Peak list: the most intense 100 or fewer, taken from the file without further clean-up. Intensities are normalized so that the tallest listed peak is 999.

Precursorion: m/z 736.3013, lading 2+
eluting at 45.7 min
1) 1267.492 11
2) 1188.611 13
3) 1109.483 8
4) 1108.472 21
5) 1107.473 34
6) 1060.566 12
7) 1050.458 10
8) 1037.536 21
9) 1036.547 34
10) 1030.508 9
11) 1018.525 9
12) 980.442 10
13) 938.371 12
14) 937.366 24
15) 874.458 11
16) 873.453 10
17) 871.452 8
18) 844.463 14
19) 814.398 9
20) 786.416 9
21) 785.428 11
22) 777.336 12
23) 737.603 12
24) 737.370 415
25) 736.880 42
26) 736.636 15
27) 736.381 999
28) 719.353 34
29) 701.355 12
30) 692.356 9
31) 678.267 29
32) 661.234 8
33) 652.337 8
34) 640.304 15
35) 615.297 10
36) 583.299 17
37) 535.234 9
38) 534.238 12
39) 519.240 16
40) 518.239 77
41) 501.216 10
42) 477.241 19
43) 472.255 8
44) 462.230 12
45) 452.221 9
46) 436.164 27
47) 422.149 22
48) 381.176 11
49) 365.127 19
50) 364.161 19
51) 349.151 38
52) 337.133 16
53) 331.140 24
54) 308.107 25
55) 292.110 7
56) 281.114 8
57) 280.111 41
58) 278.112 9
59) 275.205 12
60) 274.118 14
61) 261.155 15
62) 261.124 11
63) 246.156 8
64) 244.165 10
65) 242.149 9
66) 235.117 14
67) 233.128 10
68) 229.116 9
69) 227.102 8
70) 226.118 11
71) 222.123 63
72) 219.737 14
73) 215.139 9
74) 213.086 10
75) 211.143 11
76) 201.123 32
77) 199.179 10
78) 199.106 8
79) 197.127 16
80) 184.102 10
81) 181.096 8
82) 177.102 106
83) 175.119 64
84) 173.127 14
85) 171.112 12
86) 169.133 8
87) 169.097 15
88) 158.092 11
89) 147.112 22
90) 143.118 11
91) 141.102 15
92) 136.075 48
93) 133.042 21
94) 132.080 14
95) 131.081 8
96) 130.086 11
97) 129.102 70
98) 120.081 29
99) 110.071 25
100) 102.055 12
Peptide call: [Carbamidomethyl]-FC[Carbamidomethyl]GLC[Carbamidomethyl]VC[Carbamidomethyl]PC[Carbamidomethyl]NK - probable, 90%
Calculated monoisotopic mass: 1470.5876 Da
Mass error: +0.3 ppm
Matched intensity: 20%
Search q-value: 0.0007
From protein: Synaptosomal-associated protein 25 (SNAP25, P60880)
Neutral mass: 1470.588 Da
Stretches of unproven order: P8-C9
Fragment ions: 120.08 F immonium, 129.10 y1-H2O, 130.09 y1-NH3, 133.04 C(cam) immonium, 147.11 y1, 177.10 a1, 261.16 y2, 331.14 internal C[Carbamidomethyl]GL, 337.13 a2, 365.13 b2, 422.15 b3, 501.22 y4-NH3, 518.24 y4, 519.24 y4 isotope, 535.23 b4, 678.27 y5, 777.34 y6, 937.37 y7, 938.37 y7 isotope, 1050.46 y8, 1107.47 y9, 1108.47 y9 isotope, 1109.48 y9 2nd isotope, 1267.49 y10

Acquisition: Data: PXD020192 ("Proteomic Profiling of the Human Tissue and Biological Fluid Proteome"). The sample was obtained from Homo sapiens. Recorded for this sample: material: frontal cortex; clinical group: normal. Proteins were subjected to digestion with trypsin. The measurements used Q Exactive HF as the mass spectrometer and HCD for fragmentation.